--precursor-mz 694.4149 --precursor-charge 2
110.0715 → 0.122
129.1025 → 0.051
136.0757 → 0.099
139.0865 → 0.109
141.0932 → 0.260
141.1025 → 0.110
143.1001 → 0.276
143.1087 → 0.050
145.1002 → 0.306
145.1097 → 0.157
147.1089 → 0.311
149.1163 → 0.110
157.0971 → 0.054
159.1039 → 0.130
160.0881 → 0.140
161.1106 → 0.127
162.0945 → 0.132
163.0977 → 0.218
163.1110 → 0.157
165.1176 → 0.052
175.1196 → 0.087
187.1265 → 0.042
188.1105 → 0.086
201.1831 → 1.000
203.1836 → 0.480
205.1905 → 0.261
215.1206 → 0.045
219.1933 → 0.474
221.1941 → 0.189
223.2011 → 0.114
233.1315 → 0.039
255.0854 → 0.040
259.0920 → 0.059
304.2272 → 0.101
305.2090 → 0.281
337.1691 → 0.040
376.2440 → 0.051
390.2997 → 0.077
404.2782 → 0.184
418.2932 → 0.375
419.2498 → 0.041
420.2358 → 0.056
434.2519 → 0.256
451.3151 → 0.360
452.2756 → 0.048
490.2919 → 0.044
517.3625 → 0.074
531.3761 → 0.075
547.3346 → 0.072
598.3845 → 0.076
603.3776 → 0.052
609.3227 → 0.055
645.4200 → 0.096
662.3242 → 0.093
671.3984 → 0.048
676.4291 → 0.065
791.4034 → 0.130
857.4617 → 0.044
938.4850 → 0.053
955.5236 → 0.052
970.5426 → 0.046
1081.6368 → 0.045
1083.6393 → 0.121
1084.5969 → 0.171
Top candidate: (itraq8)-LLGEGYK(itraq8)
Reliability: very likely
Modified residues: an iTRAQ 8-plex tag on the N-terminus and an iTRAQ 8-plex tag on K7
Formula: C50[13C]14H106N14[15N]2O17
Mass error: -12.9 ppm
Intensity explained: 15%
Cleavages seen: 4 of 6
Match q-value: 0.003
Species: Homo sapiens
Neutral mass: 1386.815 Da
Residues whose order the peaks leave open: G3-E4, G5-Y6
Interpreted peaks:
ion	m/z
y1	451.3151
y3	671.3984
y5	857.4617
y6	970.5426
b1	418.2932
b2	531.3761
a1	390.2997
immonium Y	136.0757
intact tag	305.2090

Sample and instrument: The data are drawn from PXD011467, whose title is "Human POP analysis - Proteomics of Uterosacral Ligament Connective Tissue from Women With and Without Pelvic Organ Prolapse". Sample: Homo sapiens. Conditions of this sample: material: uterosacral ligament connective tissue. Protease for the digest: trypsin. Data were collected on Q Exactive.